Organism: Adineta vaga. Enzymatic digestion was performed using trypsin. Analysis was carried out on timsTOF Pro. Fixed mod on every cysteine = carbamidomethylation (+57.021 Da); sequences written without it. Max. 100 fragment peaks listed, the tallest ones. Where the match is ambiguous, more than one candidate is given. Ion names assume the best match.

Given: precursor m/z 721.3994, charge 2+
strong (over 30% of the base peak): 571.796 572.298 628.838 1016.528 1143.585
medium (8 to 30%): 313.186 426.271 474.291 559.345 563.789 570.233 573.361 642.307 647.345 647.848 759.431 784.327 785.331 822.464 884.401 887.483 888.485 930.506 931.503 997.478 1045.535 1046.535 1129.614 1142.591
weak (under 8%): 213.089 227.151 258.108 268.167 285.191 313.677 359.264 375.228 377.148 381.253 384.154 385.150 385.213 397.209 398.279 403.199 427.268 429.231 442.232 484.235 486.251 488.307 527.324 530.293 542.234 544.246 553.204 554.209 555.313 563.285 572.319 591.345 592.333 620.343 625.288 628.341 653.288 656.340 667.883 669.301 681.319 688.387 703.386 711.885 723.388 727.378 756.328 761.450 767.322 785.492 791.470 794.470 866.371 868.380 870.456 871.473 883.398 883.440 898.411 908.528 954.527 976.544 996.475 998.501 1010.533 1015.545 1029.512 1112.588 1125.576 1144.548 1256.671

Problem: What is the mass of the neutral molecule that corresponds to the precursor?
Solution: 1440.784 Da = 2 × (m/z − 1.00728).

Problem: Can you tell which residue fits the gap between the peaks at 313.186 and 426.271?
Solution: A difference of 113.085 is observed; it matches leucine or isoleucine (L/I), residue mass 113.084.

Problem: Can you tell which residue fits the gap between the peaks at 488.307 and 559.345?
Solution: They sit 71.038 apart, and that matches alanine (A) (residue mass 71.037).

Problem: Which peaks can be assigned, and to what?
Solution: y_4 (488.307) | y_5 +A (559.345) | y_6 +E (688.387) | y_7 +A (759.431) | y_8 +Q (887.483) | y_9 +E (1016.528) | y_10 +L (1129.614) | b_4 (313.186) | b_5 +L (426.271) | b_6 +E (555.313) | y_8-NH3 (870.456) | y_10-NH3 (1112.588) | a_4 (285.191) | a_5 (398.279)

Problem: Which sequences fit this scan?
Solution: AGALLEQAEALLDK (0.99)